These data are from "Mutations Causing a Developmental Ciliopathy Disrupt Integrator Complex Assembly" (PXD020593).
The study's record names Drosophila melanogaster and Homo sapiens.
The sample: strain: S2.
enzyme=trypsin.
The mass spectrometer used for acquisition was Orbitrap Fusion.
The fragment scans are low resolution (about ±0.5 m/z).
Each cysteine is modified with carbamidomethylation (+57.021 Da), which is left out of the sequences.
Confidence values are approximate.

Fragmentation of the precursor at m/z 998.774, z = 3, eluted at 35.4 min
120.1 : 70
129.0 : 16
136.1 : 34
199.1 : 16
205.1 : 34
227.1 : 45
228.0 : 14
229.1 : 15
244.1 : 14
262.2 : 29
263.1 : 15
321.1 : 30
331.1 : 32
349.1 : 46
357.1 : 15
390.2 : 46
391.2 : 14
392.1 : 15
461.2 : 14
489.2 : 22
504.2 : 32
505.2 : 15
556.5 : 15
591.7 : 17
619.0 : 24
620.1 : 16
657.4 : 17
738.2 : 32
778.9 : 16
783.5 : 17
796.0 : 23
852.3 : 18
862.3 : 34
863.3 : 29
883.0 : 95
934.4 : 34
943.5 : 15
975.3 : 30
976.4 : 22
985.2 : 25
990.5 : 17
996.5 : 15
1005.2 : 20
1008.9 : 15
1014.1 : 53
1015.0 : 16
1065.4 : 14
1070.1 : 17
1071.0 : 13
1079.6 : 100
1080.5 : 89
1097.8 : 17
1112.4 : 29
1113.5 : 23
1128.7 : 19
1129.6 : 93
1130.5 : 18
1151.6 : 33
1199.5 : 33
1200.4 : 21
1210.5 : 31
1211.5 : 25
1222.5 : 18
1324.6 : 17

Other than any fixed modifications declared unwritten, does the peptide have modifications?
Modifications to report: none.

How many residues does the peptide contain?
Residues: 25.

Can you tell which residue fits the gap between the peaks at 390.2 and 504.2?
The gap equals 114.0 and corresponds to asparagine (N), which has a residue mass of 114.0.

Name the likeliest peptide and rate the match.
FGGSPEYVMCYIDYLSHLNEDNNTR
Match probability: 99%

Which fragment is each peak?
390.2,y3
504.2,y4
862.3,y7
975.3,y8
1112.4,y9
1199.5,y10
796.0,y13 2+
852.3,y14 2+
934.4,y15 2+
1014.1,y16 2+
1079.6,y17 2+
1210.5,y19 2+
883.0,y21 3+
205.1,b2
262.2,b3
349.1,b4
331.1,b4-H2O
321.1,a4
738.2,b7 or y12 2+
120.1,imm. F
136.1,imm. Y
391.2,y3 13C
976.4,y8 13C
1113.5,y9 13C
1200.4,y10 13C

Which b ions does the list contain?
b2, b3 and b4.